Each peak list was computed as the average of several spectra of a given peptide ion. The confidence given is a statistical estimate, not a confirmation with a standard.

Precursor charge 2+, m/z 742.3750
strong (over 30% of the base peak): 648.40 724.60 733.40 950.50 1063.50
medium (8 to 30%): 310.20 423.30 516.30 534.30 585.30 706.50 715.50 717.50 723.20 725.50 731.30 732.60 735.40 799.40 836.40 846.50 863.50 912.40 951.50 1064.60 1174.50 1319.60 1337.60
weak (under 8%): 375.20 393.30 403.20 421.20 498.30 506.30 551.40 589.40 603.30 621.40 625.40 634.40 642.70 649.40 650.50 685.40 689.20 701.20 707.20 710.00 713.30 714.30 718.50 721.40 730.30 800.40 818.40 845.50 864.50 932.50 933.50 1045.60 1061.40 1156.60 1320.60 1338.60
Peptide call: TDGFLSQSPQLYK
Assignment confidence: almost certain, 99%
Other possibilities: none close
Modifications: none
Calculated mass: 1482.7355 Da
Bond coverage: 10 of 12
Protein match: Aspartate--tRNA ligase, cytoplasmic (dps1, O74407)
Position in protein: 300-312
Fragment ions: y8 (950.50); y9 (1063.50); parent-18^2+ (733.40); y5 (648.40); y7 (863.50); y8 iso1 (951.50); b5-18 (516.30); y6 (735.40); b5 (534.30); b12 (1337.60); b7-18 (731.30); b11 (1174.50); y9 iso1 (1064.60); b12-18 (1319.60); y7-17 (846.50); y2 (310.20); b8 (836.40); y3 (423.30); b11-18 (1156.60); a4 (393.30); y8-18 (932.50); b4 (421.20); y11^2+ (634.40); y5 iso1 (649.40); b8-18 (818.40); y7 iso1 (864.50); b6-18 (603.30); b12 iso1 (1338.60); b4-18 (403.20); y7-18 (845.50); b6 (621.40); a7 (721.40); a5 (506.30); y4 (551.40); b10 (1061.40); y9-18 (1045.60)

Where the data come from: Organism of origin: Schizosaccharomyces pombe. Fragmentation type: CID. MS2 resolution: low (0.5 m/z tolerance).